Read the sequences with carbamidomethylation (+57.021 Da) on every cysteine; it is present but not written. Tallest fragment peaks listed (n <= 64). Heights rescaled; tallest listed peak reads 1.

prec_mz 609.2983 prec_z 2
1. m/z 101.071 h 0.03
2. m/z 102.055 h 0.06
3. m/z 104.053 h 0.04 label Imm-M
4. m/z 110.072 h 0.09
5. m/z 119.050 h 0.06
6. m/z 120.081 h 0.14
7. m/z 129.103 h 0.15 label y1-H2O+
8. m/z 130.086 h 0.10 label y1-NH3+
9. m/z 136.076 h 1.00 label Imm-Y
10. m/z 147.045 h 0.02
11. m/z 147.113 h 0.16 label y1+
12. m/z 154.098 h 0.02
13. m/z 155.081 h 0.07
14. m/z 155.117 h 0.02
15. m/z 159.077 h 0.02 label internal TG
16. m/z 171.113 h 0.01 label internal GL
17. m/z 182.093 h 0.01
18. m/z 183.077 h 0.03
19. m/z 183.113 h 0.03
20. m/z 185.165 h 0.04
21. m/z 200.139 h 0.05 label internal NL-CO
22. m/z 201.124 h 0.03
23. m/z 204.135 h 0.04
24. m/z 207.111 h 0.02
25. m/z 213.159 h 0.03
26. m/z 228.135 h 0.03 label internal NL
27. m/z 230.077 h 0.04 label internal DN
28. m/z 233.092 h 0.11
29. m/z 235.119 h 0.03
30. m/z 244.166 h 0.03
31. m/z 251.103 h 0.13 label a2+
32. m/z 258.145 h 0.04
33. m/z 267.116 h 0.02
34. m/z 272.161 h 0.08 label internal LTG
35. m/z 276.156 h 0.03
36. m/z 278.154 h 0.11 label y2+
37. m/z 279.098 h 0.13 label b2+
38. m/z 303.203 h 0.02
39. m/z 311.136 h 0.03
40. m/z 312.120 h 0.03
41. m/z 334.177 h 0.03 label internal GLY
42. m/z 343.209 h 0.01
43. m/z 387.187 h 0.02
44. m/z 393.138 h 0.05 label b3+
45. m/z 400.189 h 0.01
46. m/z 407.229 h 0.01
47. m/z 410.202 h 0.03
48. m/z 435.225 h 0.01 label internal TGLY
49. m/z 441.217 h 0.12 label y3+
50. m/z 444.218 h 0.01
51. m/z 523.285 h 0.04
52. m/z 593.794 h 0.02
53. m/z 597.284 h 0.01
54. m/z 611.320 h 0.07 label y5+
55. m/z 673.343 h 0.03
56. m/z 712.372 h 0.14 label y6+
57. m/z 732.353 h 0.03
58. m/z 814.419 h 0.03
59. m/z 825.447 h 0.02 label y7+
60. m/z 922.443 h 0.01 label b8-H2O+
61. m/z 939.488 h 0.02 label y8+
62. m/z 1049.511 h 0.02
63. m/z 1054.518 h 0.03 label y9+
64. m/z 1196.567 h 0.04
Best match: YDNLTGLYMK, 99%
Modifications: none
Chemical formula: C55H84N12O17S
Bonds covered: 8 of 9
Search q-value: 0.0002
Order taken from the database: G6-L7

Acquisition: Experimental condition: organism: Treponema pedis; material: cell pellet. Protein cleavage by trypsin. Spectra were acquired on Q Exactive.